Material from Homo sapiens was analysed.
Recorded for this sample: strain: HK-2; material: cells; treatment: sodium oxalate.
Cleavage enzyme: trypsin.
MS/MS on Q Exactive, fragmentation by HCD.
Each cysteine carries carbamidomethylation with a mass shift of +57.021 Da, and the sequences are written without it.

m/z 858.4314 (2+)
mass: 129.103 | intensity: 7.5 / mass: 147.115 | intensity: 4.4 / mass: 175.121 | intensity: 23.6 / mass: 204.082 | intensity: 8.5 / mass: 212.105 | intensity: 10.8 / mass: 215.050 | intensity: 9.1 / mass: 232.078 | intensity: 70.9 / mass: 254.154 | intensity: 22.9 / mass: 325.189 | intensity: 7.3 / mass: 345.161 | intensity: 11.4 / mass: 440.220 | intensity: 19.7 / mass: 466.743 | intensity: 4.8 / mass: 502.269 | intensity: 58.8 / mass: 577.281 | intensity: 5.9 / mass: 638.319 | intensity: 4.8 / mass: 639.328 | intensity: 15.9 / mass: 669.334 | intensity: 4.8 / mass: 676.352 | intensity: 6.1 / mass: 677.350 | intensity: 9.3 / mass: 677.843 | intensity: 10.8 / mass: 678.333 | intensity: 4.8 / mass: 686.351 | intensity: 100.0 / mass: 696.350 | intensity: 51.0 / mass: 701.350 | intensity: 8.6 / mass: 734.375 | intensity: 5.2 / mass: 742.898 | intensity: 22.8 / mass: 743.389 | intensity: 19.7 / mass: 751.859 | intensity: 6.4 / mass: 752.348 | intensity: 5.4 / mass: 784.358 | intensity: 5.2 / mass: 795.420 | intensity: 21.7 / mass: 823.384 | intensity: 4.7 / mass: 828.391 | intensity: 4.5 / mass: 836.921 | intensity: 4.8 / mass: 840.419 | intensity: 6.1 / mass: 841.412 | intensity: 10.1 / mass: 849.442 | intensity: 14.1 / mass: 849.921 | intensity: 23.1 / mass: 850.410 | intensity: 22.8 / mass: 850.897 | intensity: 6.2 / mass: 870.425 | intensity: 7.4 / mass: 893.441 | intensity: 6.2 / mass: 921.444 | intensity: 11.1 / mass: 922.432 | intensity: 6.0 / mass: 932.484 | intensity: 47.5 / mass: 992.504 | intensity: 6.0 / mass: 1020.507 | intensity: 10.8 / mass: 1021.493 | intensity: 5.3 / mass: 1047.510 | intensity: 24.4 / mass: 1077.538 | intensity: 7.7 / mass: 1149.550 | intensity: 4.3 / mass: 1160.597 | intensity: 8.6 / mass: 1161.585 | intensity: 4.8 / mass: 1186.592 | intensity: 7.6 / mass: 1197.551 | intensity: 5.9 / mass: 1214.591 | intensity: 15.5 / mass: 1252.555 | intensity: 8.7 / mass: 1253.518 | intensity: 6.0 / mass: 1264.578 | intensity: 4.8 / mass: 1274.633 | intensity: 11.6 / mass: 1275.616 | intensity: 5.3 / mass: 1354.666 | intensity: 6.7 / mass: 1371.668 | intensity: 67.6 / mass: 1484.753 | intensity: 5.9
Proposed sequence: ACLPNLDHVGHPTER (high, 99%)
Molecular formula: C72H114N24O23S
Backbone bonds with an ion: 11 of 14
Measured neutral mass: 1714.848 Da
Specificity: one end was not made by the enzyme
Order taken from the database: A1-C2, P12-E14
Annotated peaks:
175.121  y1
502.269  y4
639.328  y5
696.350  y6
795.420  y7
932.484  y8
466.743  y8 2+
1047.510  y9
1160.597  y10
1274.633  y11
686.351  y12 2+
742.898  y13 2+
232.078  b2
345.161  b3
921.444  b8
1020.507  b9
1077.538  b10
1214.591  b11
678.333  y6-H2O
1354.666  y12-NH3
677.350  y12-H2O 2+
677.843  y12-NH3 2+
734.375  y13-NH3 2+
1197.551  b11-NH3
204.082  a2
893.441  a8
992.504  a9
1186.592  a11
849.921  precursor-NH3 2+
212.105  internal PN
325.189  internal LPN
440.220  internal PNLD
577.281  internal PNLDH
676.352  internal PNLDHV